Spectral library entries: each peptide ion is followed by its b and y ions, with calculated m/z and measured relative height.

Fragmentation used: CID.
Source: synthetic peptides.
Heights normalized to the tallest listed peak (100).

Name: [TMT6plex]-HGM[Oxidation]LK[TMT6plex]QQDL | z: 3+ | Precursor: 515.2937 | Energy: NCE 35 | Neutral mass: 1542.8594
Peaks
m/z 247.13 intensité 14 y2
m/z 286.15 intensité 21 b3++
m/z 342.69 intensité 7 b4++
m/z 367.23 intensité 29 b1
m/z 375.19 intensité 21 y3
m/z 424.25 intensité 36 b2
m/z 487.30 intensité 29 y6++
m/z 503.25 intensité 43 y4
m/z 521.32 intensité 93 b5++
m/z 571.29 intensité 21 b3
m/z 585.35 intensité 100 b6++
m/z 589.33 intensité 29 y8++
m/z 649.38 intensité 71 b7++
m/z 684.37 intensité 7 b4
m/z 706.89 intensité 36 b8++
m/z 860.50 intensité 7 y5
$$$$

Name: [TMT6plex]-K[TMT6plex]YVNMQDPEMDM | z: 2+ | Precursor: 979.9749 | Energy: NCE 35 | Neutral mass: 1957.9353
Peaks
m/z 396.13 intensité 1 y3
m/z 587.43 intensité 5 b1
m/z 611.85 intensité 7 b6++
m/z 622.22 intensité 18 y5
m/z 669.37 intensité 100 b7++
m/z 717.89 intensité 2 b8++
m/z 737.25 intensité 2 y6
m/z 750.49 intensité 4 b2
m/z 782.42 intensité 33 b9++
m/z 847.94 intensité 8 b10++
m/z 849.56 intensité 8 b3
m/z 865.31 intensité 1 y7
m/z 905.45 intensité 37 b11++
m/z 963.60 intensité 5 b4
m/z 1094.64 intensité 6 b5
m/z 1110.39 intensité 1 y9
m/z 1222.70 intensité 12 b6
m/z 1337.73 intensité 51 b7
$$$$

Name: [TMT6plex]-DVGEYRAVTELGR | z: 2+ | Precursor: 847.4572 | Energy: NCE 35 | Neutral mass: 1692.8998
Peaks
m/z 345.22 intensité 9 y3
m/z 444.27 intensité 1 b2
m/z 501.29 intensité 1 b3
m/z 532.80 intensité 7 y9++
m/z 575.31 intensité 2 y5
m/z 630.33 intensité 7 b4
m/z 674.38 intensité 2 y6
m/z 675.36 intensité 100 y12++
m/z 731.89 intensité 2 b11++
m/z 745.42 intensité 5 y7
m/z 760.40 intensité 5 b12++
m/z 793.39 intensité 1 b5
m/z 949.49 intensité 1 b6
m/z 1064.58 intensité 4 y9
m/z 1193.63 intensité 2 y10
m/z 1349.72 intensité 6 y12
m/z 1519.80 intensité 2 b12
$$$$

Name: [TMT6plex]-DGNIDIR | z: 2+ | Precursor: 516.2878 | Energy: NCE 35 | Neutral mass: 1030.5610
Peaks
m/z 175.12 intensité 6 y1
m/z 288.20 intensité 77 y2
m/z 345.20 intensité 2 b1
m/z 629.35 intensité 1 b4
m/z 687.38 intensité 2 y6
m/z 744.37 intensité 100 b5
m/z 857.46 intensité 2 b6
$$$$

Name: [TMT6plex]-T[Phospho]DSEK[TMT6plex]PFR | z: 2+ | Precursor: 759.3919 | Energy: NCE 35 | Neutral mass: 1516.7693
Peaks
m/z 388.75 intensité 2 y4++
m/z 411.18 intensité 12 b1
m/z 419.24 intensité 28 y3
m/z 496.79 intensité 25 y6++
m/z 526.21 intensité 60 b2
m/z 550.28 intensité 3 b5++
m/z 554.30 intensité 14 y7++
m/z 598.80 intensité 1 b6++
m/z 613.24 intensité 3 b3
m/z 672.34 intensité 4 b7++
m/z 742.29 intensité 47 b4
m/z 776.50 intensité 57 y4
m/z 905.54 intensité 7 y5
m/z 992.57 intensité 100 y6
m/z 1099.54 intensité 20 b5
m/z 1107.60 intensité 33 y7
m/z 1343.66 intensité 4 b7
$$$$

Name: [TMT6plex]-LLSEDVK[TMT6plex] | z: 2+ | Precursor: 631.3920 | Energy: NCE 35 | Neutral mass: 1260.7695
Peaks
m/z 343.25 intensité 40 b1
m/z 376.28 intensité 25 y1
m/z 456.34 intensité 31 b2
m/z 475.34 intensité 95 y2
m/z 543.37 intensité 14 b3
m/z 590.37 intensité 24 y3
m/z 672.41 intensité 17 b4
m/z 719.41 intensité 15 y4
m/z 787.44 intensité 100 b5
m/z 806.45 intensité 52 y5
m/z 886.51 intensité 15 b6
m/z 919.53 intensité 54 y6
$$$$

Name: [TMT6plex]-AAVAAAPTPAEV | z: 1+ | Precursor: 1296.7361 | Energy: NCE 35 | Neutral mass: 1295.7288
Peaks
m/z 372.24 intensité 6 b2
m/z 415.22 intensité 4 y4
m/z 471.31 intensité 21 b3
m/z 542.35 intensité 39 b4
m/z 613.39 intensité 74 b5
m/z 684.36 intensité 100 y7
m/z 781.48 intensité 3 b7
m/z 826.43 intensité 1 y9
m/z 882.52 intensité 33 b8
m/z 1050.61 intensité 8 b10
m/z 1179.66 intensité 25 b11
$$$$

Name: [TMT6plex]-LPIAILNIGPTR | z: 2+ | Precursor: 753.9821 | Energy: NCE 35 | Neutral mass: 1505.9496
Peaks
m/z 343.25 intensité 28 b1
m/z 430.24 intensité 3 y4
m/z 440.31 intensité 1 b2
m/z 543.32 intensité 1 y5
m/z 553.39 intensité 3 b3
m/z 624.43 intensité 6 b4
m/z 657.37 intensité 4 y6
m/z 737.51 intensité 5 b5
m/z 770.45 intensité 6 y7
m/z 850.60 intensité 3 b6
m/z 883.54 intensité 5 y8
m/z 954.57 intensité 8 y9
m/z 964.64 intensité 4 b7
m/z 1067.66 intensité 2 y10
m/z 1077.72 intensité 4 b8
m/z 1134.74 intensité 2 b9
m/z 1164.71 intensité 100 y11
$$$$

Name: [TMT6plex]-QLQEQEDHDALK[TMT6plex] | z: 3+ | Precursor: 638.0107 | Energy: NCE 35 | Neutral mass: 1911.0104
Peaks
m/z 358.23 intensité 9 b1
m/z 376.28 intensité 45 y1
m/z 406.75 intensité 26 y5++
m/z 464.26 intensité 13 y6++
m/z 471.31 intensité 10 b2
m/z 489.36 intensité 46 y2
m/z 528.78 intensité 2 y7++
m/z 560.40 intensité 79 y3
m/z 592.81 intensité 8 y8++
m/z 599.37 intensité 19 b3
m/z 619.30 intensité 21 b8++
m/z 657.33 intensité 8 y9++
m/z 675.42 intensité 67 y4
m/z 676.82 intensité 100 b9++
m/z 712.34 intensité 64 b10++
m/z 728.41 intensité 25 b4
m/z 768.88 intensité 23 b11++
m/z 777.90 intensité 12 y11++
m/z 812.48 intensité 11 y5
m/z 856.47 intensité 10 b5
m/z 927.51 intensité 6 y6
m/z 985.52 intensité 25 b6
m/z 1056.55 intensité 3 y7
m/z 1100.54 intensité 41 b7
$$$$

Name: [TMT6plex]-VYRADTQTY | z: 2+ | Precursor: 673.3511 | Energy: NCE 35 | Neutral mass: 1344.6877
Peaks
m/z 283.13 intensité 5 y2
m/z 329.24 intensité 7 b1
m/z 360.22 intensité 2 b4++
m/z 411.19 intensité 2 y3
m/z 417.74 intensité 100 b5++
m/z 427.70 intensité 2 y7++
m/z 468.26 intensité 8 b6++
m/z 492.30 intensité 28 b2
m/z 509.24 intensité 8 y8++
m/z 512.24 intensité 3 y4
m/z 532.29 intensité 37 b7++
m/z 582.81 intensité 86 b8++
m/z 627.26 intensité 6 y5
m/z 648.40 intensité 8 b3
m/z 719.44 intensité 1 b4
m/z 834.47 intensité 13 b5
m/z 854.40 intensité 3 y7
m/z 935.51 intensité 5 b6
m/z 1017.46 intensité 12 y8
m/z 1063.57 intensité 8 b7
$$$$